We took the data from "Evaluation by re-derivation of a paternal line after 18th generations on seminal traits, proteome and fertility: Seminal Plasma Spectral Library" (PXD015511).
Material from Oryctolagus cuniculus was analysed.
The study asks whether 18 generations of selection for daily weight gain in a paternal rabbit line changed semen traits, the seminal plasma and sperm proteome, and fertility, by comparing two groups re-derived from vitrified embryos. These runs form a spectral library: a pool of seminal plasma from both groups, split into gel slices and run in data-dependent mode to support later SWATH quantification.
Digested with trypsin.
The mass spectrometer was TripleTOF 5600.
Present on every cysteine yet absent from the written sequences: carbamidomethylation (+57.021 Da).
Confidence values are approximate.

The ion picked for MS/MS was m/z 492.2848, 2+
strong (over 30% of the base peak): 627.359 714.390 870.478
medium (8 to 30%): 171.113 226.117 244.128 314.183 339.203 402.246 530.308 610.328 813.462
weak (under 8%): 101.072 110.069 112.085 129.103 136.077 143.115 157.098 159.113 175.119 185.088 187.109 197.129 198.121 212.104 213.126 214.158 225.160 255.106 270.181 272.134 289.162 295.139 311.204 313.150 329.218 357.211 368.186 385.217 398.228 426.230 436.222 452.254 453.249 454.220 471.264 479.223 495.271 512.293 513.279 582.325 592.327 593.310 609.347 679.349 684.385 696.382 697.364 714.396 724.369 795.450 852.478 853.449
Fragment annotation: y1 +R (175.119); y2 +N (289.162); y3 +L (402.246); y4 +Q (530.308); y5 +P (627.359); y5²⁺ (314.183); y6 +S (714.390); y7 +V (813.462); y8 +G (870.478); b2 +IG (171.113); b3 +V (270.181); b4 +S (357.211); b6 +PQ (582.325); y2-NH3 (272.134); y3-NH3 (385.217); y4-H2O (512.293); y4-NH3 (513.279); y5-NH3 (610.328); y6-H2O (696.382); y6-NH3 (697.364); y7-H2O (795.450); y7-H2O²⁺ (398.228); y8-H2O (852.478); y8-NH3 (853.449); b4-H2O (339.203); a2 (143.115); a4 (329.218); internal GV-CO (129.103); internal GV (157.098); internal VS-CO (159.113); internal VS (187.109); internal PQ (226.117); internal GVS (244.128); internal SPQ-H2O (295.139); internal SPQ (313.150); internal PQLN (453.249); imm(Q) (101.072)
Candidate peptides:
  IGVSPQLNR: 99%
Error: -0.9 ppm | Explained intensity: 90% | Cleavages seen: 8 of 8 | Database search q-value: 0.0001 | Observed mass: 982.555 Da